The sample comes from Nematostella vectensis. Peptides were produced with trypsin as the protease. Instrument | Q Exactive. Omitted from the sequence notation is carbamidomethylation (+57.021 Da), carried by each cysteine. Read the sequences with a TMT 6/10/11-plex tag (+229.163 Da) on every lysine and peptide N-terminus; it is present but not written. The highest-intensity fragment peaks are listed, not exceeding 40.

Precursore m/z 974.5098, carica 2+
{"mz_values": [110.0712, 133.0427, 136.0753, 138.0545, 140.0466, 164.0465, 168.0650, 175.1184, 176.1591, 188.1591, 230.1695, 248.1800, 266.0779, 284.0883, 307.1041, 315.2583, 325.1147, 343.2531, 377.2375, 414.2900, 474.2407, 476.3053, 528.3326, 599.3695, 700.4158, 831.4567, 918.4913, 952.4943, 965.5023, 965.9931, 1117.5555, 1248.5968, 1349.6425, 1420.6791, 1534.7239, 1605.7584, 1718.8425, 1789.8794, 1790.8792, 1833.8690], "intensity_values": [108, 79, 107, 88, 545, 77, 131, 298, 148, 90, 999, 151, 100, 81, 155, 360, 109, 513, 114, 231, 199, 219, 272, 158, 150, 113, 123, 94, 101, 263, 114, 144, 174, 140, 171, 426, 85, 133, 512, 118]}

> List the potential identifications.
IANATMSITNVENANR (high)

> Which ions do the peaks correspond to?
175.1184 is y1, 230.1695 is tag ion, 315.2583 is a1, 343.2531 is b1, 414.2900 is b2, 474.2407 is y4, 528.3326 is b3, 599.3695 is b4, 700.4158 is b5, 831.4567 is b6, 918.4913 is b7, 965.5023 is precursor-18^2, 965.9931 is precursor-17^2, 1117.5555 is y10, 1248.5968 is y11, 1349.6425 is y12, 1420.6791 is y13, 1534.7239 is y14, 1605.7584 is y15